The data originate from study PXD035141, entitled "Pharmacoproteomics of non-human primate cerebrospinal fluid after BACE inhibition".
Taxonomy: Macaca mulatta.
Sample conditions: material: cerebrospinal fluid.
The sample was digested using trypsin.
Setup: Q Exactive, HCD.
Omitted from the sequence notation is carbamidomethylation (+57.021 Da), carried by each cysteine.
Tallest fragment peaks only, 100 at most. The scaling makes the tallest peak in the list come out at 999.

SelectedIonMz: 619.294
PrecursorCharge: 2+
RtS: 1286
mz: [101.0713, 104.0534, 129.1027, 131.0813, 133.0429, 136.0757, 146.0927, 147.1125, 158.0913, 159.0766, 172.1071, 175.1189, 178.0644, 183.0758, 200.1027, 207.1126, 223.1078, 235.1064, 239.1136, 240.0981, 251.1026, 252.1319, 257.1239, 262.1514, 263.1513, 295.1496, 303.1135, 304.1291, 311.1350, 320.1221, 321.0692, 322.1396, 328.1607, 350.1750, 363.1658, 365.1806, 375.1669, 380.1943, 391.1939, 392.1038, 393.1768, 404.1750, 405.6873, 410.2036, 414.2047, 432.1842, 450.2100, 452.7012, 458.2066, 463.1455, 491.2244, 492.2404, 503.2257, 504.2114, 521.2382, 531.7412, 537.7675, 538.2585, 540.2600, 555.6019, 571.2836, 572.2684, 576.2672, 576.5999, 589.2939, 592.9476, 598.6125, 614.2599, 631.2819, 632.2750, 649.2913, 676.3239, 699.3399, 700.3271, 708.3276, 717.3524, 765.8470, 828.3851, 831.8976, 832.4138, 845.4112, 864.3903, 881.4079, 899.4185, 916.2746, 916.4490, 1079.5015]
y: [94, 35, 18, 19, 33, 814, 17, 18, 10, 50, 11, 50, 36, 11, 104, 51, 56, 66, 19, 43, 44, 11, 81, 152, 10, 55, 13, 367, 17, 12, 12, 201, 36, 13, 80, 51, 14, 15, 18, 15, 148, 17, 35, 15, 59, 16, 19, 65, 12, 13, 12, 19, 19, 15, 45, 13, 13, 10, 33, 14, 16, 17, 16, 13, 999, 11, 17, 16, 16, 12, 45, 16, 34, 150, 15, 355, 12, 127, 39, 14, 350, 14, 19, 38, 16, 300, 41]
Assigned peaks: y1 +R 175.1189, y2 +S 262.1514, y3 +E 391.1939, y4 +T 492.2404, y5 +P 589.2939, y5++ 295.1496, y6 +Q 717.3524, y7 +Q 845.4112, y8 +A 916.4490, y9 +Y 1079.5015, y9++ 540.2600, b2 +AS 159.0766, b3 +Y 322.1396, b4 +A 393.1768, b5 +Q 521.2382, b6 +Q 649.2913, y1-NH3 158.0913, y5-H2O 571.2836, y5-NH3 572.2684, y6-H2O 699.3399, y6-NH3 700.3271, y6-H2O++ 350.1750, y7-NH3 828.3851, y7-H2O++ 414.2047, y8-NH3 899.4185, y8-NH3++ 450.2100, y9-NH3++ 531.7412, b3-H2O 304.1291, b4-H2O 375.1669, b5-H2O 503.2257, b5-NH3 504.2114, b6-H2O 631.2819, a2 131.0813, a4 365.1806, internal-AQ-CO 172.1071, internal-AQ 200.1027, internal-YA-CO 207.1126, internal-SY-CO 223.1078, internal-YA 235.1064, internal-SY 251.1026, internal-QQ 257.1239, internal-AQQ 328.1607, internal-YAQ 363.1658, internal-YAQQ 491.2244, immonium Q 101.0713, immonium Y 136.0757
Peptide call: ASYAQQPTESR
How sure: very strong
Monoisotopic mass: 1236.5735 Da
Bonds covered: 9 of 10
Precursor neutral mass: 1236.573 Da
Order not fixed by the main ion series: A1-S2